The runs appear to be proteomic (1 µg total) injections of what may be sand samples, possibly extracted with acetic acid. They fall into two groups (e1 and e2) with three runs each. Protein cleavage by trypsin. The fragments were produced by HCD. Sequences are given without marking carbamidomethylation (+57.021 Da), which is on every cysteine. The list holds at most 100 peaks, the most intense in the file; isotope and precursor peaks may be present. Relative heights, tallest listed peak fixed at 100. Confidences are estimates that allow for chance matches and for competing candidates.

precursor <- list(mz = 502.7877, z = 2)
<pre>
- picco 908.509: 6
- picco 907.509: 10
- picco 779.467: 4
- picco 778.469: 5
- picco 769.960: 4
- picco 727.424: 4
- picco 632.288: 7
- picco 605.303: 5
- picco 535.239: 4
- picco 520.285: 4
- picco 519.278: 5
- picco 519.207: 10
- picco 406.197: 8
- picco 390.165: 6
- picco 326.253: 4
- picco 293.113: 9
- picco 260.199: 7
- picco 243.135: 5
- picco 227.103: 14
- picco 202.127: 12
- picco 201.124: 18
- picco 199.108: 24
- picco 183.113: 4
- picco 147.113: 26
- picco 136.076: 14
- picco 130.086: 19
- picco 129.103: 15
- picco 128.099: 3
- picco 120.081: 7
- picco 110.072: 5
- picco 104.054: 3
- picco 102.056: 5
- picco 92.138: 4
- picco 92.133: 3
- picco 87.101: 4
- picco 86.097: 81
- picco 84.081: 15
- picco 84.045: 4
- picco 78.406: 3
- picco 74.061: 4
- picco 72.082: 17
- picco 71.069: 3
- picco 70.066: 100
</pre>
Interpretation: PEYELLIK
Confidence: 0.99
Formula: C48H77N9O14 | Backbone bonds with an ion: 7 of 7 | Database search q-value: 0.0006 | Residues the ladder does not order: none
Assigned peaks: 147.113 = y_1, 260.199 = y_2, 778.469 = y_6, 907.509 = y_7, 227.103 = b_2, 390.165 = b_3, 519.207 = b_4, 632.288 = b_5, 129.103 = y_1-18, 130.086 = y_1-17, 199.108 = a_2, 243.135 = int(EL), 293.113 = int(EY), 406.197 = int(YEL), 519.278 = int(YELL), 535.239 = int(EYEL), 70.066 = imm. P, 84.045 = imm. E-18, 84.081 = imm. K-17, 86.097 = imm. L/I, 102.056 = imm. E, 136.076 = imm. Y, 71.069 = imm. P M+1, 87.101 = imm. L/I M+1, 520.285 = int(YELL) M+1, 779.467 = y_6 M+1, 908.509 = y_7 M+1